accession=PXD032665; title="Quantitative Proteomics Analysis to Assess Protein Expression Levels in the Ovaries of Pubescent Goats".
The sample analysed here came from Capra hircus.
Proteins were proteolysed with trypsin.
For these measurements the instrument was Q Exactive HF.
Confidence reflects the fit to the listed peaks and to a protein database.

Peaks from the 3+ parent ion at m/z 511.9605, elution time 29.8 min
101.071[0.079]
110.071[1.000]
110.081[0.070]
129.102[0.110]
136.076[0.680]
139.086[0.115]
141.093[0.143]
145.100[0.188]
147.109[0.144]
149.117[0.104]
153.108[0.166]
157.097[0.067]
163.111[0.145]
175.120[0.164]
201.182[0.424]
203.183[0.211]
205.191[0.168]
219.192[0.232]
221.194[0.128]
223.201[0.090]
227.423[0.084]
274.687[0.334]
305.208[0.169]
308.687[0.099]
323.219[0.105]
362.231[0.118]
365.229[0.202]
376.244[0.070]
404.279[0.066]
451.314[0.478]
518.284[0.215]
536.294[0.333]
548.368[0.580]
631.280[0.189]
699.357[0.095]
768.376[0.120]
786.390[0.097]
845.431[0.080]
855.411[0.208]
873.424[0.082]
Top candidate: [+304.2054]-GSSYSSIPK[+304.2054]
Est. probability: 99%
Calculated monoisotopic mass: 1532.8660 Da | Mass error: -4.1 ppm | Backbone bonds with an ion: 7 of 8 | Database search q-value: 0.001
Peaks accounted for: immonium Y (136.076) | y2²⁺ (274.687) | tag ion (305.208) | b1 (362.231) | y1 (451.314) | b3-H2O (518.284) | b3 (536.294) | y2 (548.368) | b4 (699.357) | b5-H2O (768.376) | b5 (786.390) | a6 (845.431) | b6-H2O (855.411) | b6 (873.424)